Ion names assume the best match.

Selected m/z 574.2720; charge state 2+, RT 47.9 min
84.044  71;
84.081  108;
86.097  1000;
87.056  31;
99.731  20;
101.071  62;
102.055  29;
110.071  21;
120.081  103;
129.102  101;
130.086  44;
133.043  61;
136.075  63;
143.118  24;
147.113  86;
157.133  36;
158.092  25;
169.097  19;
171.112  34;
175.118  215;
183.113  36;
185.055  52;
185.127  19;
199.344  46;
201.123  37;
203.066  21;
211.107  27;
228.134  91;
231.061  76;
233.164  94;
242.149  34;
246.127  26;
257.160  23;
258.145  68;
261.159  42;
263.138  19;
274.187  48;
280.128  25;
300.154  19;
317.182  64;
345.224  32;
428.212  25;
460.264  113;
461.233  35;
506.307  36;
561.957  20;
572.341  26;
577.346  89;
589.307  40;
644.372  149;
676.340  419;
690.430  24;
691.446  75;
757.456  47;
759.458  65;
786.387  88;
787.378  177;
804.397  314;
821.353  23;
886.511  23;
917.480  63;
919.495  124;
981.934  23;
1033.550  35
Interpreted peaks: y1 = 175.118, y2 = 274.187, y3 = 460.264, y4 = 589.307, y5 = 676.340, y6 = 804.397, y7 = 917.480, b2 = 231.061, y1-NH3 = 158.092, y2-NH3 = 257.160, y6-H2O = 786.387, y6-NH3 = 787.378, a2 = 203.066, internal-IQ = 242.149, imm(E-H2O) = 84.044, imm(L/I) = 86.097, imm(Q) = 101.071, imm(E) = 102.055
Shortlist:
  DDIQSEWVR | 0.99
Mods: none | Formula: C49H74N14O18 | Calculated mass: 1146.5306 Da | Error: -1.0 ppm | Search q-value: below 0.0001 | Precursor neutral mass: 1146.529 Da | Residues the ladder does not order: none

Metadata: Sample species: Schistosoma mansoni. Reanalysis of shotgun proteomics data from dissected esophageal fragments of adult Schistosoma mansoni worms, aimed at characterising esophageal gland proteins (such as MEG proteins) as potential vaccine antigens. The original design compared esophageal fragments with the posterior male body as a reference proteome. Conditions of this sample: material: esophageal fragment of adult worm; time: adult, 45 days after mouse infection. Protein digestion was performed with trypsin. The measurements were made on Q Exactive HF.